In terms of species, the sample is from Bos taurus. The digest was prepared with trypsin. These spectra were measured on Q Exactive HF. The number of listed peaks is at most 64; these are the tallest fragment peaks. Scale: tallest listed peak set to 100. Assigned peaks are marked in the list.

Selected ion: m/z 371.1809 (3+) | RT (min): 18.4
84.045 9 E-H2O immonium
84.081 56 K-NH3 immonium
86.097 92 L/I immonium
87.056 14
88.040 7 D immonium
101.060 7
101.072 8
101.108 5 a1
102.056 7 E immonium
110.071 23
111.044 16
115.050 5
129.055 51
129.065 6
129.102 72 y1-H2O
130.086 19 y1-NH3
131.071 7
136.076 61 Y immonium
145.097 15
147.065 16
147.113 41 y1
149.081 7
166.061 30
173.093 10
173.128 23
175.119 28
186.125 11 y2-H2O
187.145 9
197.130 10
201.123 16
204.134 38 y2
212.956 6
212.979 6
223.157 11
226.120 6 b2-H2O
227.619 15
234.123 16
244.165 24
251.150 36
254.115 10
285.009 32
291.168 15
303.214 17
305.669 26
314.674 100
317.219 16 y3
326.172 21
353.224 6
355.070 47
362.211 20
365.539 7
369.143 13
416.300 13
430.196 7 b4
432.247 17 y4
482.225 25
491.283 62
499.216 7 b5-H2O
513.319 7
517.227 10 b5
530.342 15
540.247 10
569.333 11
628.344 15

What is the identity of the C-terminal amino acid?
Residue: lysine (K).

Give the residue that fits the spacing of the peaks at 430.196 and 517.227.
Here the gap is 87.031, a match for serine (S) with its residue mass of 87.032.

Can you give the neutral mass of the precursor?
Take the m/z, subtract 1.00728, multiply what remains by 3, and you get 1110.521 Da.

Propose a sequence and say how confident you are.
  KDEGSYDLGK: 99%

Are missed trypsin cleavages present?
1, namely after K1.

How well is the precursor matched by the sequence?
Using the theoretical m/z of 371.1804, one obtains an error of +1.4 ppm.

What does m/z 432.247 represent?
The ion y4 accounts for m/z 432.247: the last 4 residues (DLGK), charge 1+.